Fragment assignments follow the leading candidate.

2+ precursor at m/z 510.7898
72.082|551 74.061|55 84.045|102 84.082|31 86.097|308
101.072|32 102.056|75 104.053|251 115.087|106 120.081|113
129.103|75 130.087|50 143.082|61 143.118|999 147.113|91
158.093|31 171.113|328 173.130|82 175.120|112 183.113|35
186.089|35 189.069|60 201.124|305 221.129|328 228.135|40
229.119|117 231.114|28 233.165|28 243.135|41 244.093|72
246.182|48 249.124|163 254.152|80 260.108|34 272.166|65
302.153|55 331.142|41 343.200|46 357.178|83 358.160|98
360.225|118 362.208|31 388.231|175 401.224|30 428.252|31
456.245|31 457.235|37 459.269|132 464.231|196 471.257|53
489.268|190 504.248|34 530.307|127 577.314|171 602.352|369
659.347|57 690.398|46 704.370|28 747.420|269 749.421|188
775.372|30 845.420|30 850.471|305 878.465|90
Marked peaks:
* 143.118 = a2
* 72.082 = immonium V
* 602.352 = y5
* 171.113 = b2
* 221.129 = int. TF-CO
* 86.097 = immonium L/I
* 201.124 = int. VT
* 850.471 = y7
* 489.268 = y4
* 749.421 = y6
* 249.124 = int. TF
* 360.225 = y3
* 120.081 = immonium F
* 84.045 = immonium E-H2O
* 147.113 = y1
* 357.178 = int. LEN
* 173.130 = int. VT-CO
* 254.152 = b3-H2O
* 102.056 = immonium E
* 129.103 = y1-H2O
* 244.093 = int. EN
* 74.061 = immonium T
* 471.257 = y4-H2O
* 130.087 = y1-NH3
* 246.182 = y2
* 343.200 = y3-NH3
* 243.135 = int. LE
* 183.113 = int. VT-H2O
* 504.248 = int. FLEN
* 456.245 = int. LENV
* 362.208 = int. TFL
* 84.082 = immonium K-NH3
* 401.224 = b4-H2O
* 231.114 = int. TF-H2O
Likeliest peptide: AVTFLENVK (0.99)
Mods: none
Theoretical neutral mass: 1019.5651 Da
Error: -0.1 ppm
Explained intensity: 68%
Backbone bonds with an ion: 7 of 8
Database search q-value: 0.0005
From protein: Large ribosomal subunit protein uL22 (FUG_LOCUS512012, A0A4U9EVP8)
Organism: Gibberella zeae
Residues the ladder does not order: A1-V2
Likely co-fragmented peptide: AAMGLIGTMR, 2+, precursor 510.77. Ions: b2 143.082, y1 175.120, b4 331.142, y4 464.231, y5 577.314, y6 690.398, y7 747.420, y8 878.465

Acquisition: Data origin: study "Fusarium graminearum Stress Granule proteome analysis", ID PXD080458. This sample is of Fusarium graminearum origin. Sample conditions: extract: stress granule-enriched fraction. Proteins were subjected to digestion with trypsin. The spectra were recorded on Q Exactive.